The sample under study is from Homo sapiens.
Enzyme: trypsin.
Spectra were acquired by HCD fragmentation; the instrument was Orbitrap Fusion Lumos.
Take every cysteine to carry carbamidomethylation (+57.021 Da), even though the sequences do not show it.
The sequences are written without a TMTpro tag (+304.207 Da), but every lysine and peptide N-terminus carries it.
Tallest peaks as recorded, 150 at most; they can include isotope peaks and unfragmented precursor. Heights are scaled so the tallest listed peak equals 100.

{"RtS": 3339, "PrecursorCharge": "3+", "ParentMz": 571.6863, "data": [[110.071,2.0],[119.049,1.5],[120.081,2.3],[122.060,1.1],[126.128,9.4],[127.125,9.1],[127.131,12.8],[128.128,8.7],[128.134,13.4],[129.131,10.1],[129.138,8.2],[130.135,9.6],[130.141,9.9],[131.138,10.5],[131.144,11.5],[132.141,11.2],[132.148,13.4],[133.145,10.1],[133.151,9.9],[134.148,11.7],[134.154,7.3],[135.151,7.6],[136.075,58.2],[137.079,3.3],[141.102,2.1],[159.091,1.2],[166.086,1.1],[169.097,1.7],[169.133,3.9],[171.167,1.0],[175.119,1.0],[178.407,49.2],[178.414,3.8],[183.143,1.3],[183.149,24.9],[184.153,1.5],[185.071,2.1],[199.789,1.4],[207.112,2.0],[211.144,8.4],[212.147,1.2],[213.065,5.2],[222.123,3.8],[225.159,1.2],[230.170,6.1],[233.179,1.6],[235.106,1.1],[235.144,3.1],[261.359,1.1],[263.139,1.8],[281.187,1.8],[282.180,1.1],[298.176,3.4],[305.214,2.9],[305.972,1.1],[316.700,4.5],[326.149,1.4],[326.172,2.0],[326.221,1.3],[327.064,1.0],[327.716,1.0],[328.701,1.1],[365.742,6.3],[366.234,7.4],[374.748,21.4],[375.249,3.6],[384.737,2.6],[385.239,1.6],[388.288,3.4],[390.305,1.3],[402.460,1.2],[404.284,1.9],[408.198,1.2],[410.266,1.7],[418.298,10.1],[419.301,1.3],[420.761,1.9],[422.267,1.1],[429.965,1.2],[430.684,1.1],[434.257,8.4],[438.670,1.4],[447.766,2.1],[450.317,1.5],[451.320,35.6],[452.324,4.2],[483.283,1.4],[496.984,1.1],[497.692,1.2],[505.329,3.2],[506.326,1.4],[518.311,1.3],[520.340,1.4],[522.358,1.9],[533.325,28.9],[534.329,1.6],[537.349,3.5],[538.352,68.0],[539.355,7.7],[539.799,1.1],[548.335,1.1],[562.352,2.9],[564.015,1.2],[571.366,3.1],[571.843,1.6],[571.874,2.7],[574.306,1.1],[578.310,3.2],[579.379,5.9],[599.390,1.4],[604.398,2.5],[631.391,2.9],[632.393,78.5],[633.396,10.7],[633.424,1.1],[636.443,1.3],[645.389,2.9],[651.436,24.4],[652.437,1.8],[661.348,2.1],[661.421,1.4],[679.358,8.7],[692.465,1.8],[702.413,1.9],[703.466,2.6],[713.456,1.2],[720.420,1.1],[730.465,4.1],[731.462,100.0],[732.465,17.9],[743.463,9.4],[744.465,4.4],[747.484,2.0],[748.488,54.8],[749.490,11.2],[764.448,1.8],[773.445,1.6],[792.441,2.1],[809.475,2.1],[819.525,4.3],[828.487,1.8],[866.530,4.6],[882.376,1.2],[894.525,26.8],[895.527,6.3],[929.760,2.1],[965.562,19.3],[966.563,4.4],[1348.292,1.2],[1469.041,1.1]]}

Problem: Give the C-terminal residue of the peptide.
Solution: Lysine (K)

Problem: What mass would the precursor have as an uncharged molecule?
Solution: Result 1712.037 Da; calc: (m/z − 1.00728) × 3.

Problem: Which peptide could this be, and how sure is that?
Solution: EVVVYAPLSK (confidence 99%)

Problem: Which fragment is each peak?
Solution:
- 451.320: y1+
- 538.352: y2+
- 651.436: y3+
- 326.221: y3++
- 748.488: y4+
- 374.748: y4++
- 819.525: y5+
- 410.266: y5++
- 434.257: b1+
- 533.325: b2+
- 632.393: b3+
- 731.462: b4+
- 894.525: b5+
- 965.562: b6+
- 520.340: y2-H2O+
- 633.424: y3-H2O+
- 365.742: y4-H2O++
- 366.234: y4-NH3++
- 483.283: y6-NH3++
- 631.391: y9-H2O++
- 713.456: b4-H2O+
- 505.329: a2+
- 604.398: a3+
- 703.466: a4+
- 866.530: a5+
- 141.102: int. AP-CO
- 169.097: int. AP
- 183.149: int. PL-CO
- 207.112: int. YA-CO
- 211.144: int. PL
- 235.106: int. YA
- 235.144: int. VY-CO
- 263.139: int. VY
- 282.180: int. APL
- 298.176: int. PLS
- 136.075: immonium Y
- 305.214: whole tag
- 126.128: tag reporter
- 127.125: tag reporter
- 127.131: tag reporter
- 128.128: tag reporter
- 128.134: tag reporter
- 129.131: tag reporter
- 129.138: tag reporter
- 130.135: tag reporter
- 130.141: tag reporter
- 131.138: tag reporter
- 131.144: tag reporter
- 132.141: tag reporter
- 132.148: tag reporter
- 133.145: tag reporter
- 133.151: tag reporter
- 134.148: tag reporter
- 134.154: tag reporter
- 135.151: tag reporter
- 137.079: immonium Y isotope
- 184.153: int. PL-CO isotope
- 212.147: int. PL isotope
- 375.249: y4++ isotope
- 452.324: y1+ isotope
- 534.329: b2+ isotope
- 539.355: y2+ isotope
- 633.396: b3+ isotope
- 652.437: y3+ isotope
- 732.465: b4+ isotope
- 749.490: y4+ isotope
- 895.527: b5+ isotope
- 966.563: b6+ isotope

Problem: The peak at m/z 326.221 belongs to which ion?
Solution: Peak m/z 326.221 -> y3++: the last 3 residues (LSK), charge 2+.